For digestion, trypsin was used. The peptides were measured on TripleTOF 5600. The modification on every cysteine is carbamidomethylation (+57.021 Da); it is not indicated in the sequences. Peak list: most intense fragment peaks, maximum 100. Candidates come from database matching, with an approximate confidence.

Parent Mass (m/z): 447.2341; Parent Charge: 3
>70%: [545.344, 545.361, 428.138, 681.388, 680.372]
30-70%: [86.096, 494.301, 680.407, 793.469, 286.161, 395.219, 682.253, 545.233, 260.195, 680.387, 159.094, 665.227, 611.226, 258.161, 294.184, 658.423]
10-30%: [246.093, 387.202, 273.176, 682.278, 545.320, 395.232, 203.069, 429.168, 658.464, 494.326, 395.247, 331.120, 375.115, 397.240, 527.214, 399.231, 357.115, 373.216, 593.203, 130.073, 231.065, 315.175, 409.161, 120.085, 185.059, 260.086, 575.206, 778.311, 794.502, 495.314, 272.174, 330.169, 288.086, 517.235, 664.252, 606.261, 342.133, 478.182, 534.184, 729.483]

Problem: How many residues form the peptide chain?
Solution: The peptide has 11 residues.

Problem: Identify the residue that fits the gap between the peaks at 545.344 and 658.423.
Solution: The match is leucine or isoleucine (L/I): gap 113.079, residue mass 113.084.

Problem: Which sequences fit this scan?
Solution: MNYSDAIVWLK
Confidence in the match: confident, 98%
Next best: none close

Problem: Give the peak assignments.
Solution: 86.096 (immonium L/I); 159.094 (immonium W); 246.093 (b2); 260.195 (y2); 273.176 (y4^2); 409.161 (b3); 478.182 (b4-H2O); 545.344 (y4); 593.203 (b5-H2O); 658.423 (y5); 664.252 (b6-H2O); 665.227 (b6-NH3); 682.253 (b6); 778.311 (b7-NH3)

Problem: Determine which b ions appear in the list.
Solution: b2, b3 and b6.

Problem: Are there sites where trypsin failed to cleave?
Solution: Missed cleavages: none.